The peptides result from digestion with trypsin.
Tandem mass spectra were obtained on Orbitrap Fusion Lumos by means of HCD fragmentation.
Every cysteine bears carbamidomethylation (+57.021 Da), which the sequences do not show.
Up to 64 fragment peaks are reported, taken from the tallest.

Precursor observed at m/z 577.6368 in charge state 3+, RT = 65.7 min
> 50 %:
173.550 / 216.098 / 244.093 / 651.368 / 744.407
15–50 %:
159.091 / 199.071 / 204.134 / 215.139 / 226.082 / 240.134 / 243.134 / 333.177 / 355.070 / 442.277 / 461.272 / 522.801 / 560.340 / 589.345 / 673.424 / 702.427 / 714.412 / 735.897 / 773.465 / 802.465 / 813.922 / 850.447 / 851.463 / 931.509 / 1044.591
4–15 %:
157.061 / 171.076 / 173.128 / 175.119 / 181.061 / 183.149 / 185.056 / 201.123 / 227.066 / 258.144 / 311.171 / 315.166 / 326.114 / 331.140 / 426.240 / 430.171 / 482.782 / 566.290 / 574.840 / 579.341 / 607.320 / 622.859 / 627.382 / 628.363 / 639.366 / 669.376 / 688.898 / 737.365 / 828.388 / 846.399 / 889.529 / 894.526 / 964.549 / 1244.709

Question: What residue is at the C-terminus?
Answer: K, lysine.

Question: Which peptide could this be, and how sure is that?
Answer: NEWGSLLEELVKEGK [secure]

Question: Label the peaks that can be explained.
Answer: y2 (204.13); y3 (333.18); y4 (461.27); y5 (560.34); y6 (673.42); y7 (802.47); y8 (931.51); y9 (1044.59); y9 2+ (522.80); y10 2+ (579.34); y11 (1244.71); y11 2+ (622.86); y12 2+ (651.37); y13 2+ (744.41); b2 (244.09); b3 (430.17); y3-H2O (315.17); y13-NH3 2+ (735.90); b2-H2O (226.08); b2-NH3 (227.07); a2 (216.10); internal-SL-CO (173.13); internal-SL (201.12); internal-LE-CO (215.14); internal-KE-H2O (240.13); internal-LE (243.13); internal-KE (258.14); internal-WGS (331.14); immonium W (159.09)